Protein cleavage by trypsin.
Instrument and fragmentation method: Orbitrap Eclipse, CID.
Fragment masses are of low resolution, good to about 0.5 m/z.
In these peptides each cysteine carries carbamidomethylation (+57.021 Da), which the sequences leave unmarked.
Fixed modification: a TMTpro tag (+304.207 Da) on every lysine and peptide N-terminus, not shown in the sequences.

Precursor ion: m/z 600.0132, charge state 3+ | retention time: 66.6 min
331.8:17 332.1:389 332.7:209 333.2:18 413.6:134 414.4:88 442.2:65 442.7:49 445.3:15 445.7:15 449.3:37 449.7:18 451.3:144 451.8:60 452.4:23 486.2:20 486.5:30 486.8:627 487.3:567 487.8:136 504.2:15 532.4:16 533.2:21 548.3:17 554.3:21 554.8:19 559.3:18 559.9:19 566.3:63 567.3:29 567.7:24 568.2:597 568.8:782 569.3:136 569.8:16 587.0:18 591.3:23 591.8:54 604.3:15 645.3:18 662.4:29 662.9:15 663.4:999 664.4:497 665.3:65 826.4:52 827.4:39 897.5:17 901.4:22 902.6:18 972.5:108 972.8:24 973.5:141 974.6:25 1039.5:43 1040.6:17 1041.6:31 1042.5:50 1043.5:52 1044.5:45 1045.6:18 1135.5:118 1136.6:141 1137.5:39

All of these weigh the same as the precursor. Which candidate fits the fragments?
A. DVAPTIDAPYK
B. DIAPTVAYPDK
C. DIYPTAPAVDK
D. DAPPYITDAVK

B, i.e. DIAPTVAYPDK. The counts of b and y ions that match are 4 for A, 13 for B, 6 for C and 1 for D.

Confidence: 0.99
Assignments:
332.1	y3(2+)
413.6	y4(2+)
442.2	b6-18(2+)
449.3	y5(2+)
451.3	y1
486.8	b7(2+)
533.2	b2
566.3	y2
567.3	y2 13C
568.8	b8(2+)
663.4	y3
664.4	y3 13C
826.4	y4
901.4	b6
972.5	b7
1135.5	b8